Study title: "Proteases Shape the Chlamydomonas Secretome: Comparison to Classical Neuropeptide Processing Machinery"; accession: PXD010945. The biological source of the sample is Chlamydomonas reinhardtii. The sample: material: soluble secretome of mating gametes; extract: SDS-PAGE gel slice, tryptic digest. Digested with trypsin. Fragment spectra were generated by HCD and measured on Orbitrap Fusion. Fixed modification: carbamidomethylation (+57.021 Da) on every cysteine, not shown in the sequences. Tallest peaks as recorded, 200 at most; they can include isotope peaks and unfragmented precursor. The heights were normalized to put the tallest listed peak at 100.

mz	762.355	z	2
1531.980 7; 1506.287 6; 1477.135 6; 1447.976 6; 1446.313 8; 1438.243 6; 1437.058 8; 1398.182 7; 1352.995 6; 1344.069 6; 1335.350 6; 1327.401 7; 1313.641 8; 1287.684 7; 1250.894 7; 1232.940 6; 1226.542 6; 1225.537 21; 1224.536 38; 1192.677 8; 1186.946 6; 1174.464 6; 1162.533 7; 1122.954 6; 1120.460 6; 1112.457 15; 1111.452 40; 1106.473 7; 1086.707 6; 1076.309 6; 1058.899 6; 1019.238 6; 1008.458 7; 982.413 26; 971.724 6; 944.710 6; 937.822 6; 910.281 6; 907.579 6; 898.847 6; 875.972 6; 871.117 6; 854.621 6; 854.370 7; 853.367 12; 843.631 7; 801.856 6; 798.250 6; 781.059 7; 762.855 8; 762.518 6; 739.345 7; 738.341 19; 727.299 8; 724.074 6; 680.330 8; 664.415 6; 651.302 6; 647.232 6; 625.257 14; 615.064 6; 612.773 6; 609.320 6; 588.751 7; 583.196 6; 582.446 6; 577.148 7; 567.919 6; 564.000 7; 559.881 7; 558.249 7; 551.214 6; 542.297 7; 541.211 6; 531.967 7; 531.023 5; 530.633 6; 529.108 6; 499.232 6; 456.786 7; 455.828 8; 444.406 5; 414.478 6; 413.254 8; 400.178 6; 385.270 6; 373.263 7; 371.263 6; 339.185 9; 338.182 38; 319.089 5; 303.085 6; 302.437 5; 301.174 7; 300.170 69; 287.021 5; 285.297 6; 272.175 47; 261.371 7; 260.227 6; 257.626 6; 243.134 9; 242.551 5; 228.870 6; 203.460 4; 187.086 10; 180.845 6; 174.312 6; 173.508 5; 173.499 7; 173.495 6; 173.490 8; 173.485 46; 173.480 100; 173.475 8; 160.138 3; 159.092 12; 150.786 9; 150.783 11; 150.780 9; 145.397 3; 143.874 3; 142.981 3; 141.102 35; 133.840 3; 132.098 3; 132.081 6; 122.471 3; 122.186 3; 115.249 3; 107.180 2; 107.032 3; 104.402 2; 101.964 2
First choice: LWLEEDLGDDYR
Match confidence: 99%
Monoisotopic mass: 1522.6940 Da | Share of listed intensity explained: 33% | Bond coverage: 7 of 11 | Observed mass: 1522.695 Da | Order taken from the database: L1-W2, G8-D10, Y11-R12
Explained peaks: imm(W) = 159.092 | a2 = 272.175 | b2 = 300.170 | b2 iso1 = 301.174 | y2 = 338.182 | y2 iso1 = 339.185 | b3 = 413.254 | b4 = 542.297 | y4-NH3 = 551.214 | y10++ = 612.773 | y5 = 625.257 | y6 = 738.341 | y6 iso1 = 739.345 | y7 = 853.367 | y7 iso1 = 854.370 | y8 = 982.413 | y9 = 1111.452 | y9 iso1 = 1112.457 | y10 = 1224.536 | y10 iso1 = 1225.537 | y10 iso2 = 1226.542